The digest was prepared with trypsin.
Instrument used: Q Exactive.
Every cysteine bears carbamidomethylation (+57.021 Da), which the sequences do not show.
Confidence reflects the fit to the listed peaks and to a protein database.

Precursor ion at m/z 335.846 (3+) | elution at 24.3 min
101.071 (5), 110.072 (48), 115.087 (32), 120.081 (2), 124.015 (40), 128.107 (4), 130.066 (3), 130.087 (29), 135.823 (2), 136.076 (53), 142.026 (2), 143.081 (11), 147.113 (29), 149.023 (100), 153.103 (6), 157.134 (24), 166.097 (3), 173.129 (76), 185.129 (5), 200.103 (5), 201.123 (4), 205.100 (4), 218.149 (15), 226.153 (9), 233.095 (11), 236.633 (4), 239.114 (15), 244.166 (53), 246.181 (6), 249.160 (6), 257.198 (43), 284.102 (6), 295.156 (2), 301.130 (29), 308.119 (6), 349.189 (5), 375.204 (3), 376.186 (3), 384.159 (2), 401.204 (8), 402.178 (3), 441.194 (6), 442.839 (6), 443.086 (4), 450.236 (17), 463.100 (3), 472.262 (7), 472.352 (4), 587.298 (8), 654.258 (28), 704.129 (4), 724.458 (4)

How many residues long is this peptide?
The peptide is 9 residues long.

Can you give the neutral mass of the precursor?
1004.516 Da, which is the difference m/z − 1.00728 multiplied by 3.

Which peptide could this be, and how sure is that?
AALYHTMAK, probability 0.99

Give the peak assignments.
110.072 -> imm H | 115.087 -> a2 | 130.087 -> y1-NH3 | 136.076 -> imm Y | 143.081 -> b2 | 147.113 -> y1 | 201.123 -> y2-NH3 | 218.149 -> y2 | 349.189 -> y3 | 402.178 -> internal YHT | 441.194 -> internal HTMA | 450.236 -> y4 | 587.298 -> y5

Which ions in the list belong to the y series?
y1, y2, y3, y4 and y5.